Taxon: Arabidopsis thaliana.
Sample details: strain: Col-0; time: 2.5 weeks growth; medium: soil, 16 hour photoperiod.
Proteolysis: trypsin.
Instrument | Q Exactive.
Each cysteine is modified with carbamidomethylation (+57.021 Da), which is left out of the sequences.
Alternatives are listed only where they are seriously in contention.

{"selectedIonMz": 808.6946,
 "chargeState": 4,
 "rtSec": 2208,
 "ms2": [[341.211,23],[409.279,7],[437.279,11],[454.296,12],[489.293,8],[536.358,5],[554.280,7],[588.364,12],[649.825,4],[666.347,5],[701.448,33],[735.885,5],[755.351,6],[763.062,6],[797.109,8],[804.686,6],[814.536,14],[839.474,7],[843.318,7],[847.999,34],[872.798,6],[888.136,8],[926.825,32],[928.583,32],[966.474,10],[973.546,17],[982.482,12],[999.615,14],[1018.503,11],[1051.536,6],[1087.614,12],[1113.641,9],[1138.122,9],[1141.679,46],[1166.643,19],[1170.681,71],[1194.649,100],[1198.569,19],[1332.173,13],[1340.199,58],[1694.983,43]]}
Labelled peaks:
y3+: 489.293
y4+: 588.364
y5+: 701.448
y6+: 814.536
y7+: 928.583
y8+: 999.615
y9+: 1113.641
y10+: 1170.681
y15+: 1694.983
y15++: 847.999
y17++: 973.546
y22++: 1194.649
y25++: 1340.199
y26+++: 926.825
b4+: 454.296
y15-NH3++: 839.474
b4-NH3+: 437.279
b19-NH3++: 966.474
b21-NH3++: 1051.536
Candidate peptides:
1. QIVLVGSM[Oxidation]GGTNINHPLNSIGNANILVWKR	90%
Elemental formula: C142H235N43O41S; Matched intensity: 68%; Bond coverage: 13 of 29; Order taken from the database: Q1-L4, G6-M8, G9-I13, N14-H15, P16-I20, W28-R30